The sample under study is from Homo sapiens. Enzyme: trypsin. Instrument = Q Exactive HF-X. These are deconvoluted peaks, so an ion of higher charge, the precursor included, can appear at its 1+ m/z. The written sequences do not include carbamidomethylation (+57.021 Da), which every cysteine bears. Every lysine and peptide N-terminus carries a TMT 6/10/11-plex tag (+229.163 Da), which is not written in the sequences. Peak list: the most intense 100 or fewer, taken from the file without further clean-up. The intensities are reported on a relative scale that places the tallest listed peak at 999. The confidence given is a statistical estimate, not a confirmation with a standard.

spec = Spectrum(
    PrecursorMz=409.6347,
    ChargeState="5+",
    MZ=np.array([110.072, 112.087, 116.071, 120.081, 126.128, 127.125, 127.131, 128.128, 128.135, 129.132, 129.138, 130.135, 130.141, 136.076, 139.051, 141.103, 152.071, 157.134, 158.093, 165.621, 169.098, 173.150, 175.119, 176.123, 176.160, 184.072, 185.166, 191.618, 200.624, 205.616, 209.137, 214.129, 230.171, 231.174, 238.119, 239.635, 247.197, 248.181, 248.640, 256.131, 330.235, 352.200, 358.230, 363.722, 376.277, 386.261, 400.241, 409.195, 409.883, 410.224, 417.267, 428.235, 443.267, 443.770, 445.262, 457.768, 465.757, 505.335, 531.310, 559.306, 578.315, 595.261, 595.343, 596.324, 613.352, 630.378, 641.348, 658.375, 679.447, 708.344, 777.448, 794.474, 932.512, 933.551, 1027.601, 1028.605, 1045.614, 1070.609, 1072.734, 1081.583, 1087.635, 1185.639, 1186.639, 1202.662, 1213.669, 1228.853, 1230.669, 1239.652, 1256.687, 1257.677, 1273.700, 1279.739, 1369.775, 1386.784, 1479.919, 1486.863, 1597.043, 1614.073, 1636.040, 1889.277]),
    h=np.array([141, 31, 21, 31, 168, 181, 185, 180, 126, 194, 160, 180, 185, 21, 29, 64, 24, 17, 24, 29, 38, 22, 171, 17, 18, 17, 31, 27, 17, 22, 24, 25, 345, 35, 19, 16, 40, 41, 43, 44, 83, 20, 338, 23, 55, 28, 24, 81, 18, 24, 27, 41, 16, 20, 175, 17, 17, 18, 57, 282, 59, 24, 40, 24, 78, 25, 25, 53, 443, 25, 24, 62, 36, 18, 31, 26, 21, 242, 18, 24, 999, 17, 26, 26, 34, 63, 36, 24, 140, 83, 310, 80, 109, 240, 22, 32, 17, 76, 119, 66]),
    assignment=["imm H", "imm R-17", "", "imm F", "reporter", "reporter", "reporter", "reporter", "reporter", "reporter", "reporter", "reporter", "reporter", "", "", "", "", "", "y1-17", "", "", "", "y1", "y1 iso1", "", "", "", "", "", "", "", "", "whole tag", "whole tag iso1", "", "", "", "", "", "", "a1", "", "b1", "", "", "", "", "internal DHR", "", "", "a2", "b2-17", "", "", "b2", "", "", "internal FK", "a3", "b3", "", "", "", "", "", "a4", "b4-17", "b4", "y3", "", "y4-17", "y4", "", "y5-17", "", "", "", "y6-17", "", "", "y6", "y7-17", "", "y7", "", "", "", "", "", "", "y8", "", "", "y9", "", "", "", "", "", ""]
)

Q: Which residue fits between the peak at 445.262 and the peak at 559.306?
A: Difference 114.044, in line with asparagine (N) (residue mass 114.043).

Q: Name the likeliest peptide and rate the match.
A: QSNVIADHRDFKR
Confidence: firm

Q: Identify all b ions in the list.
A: b1, b2, b3 and b4.

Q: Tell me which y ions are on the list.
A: y1, y3, y4, y6, y7, y8 and y9.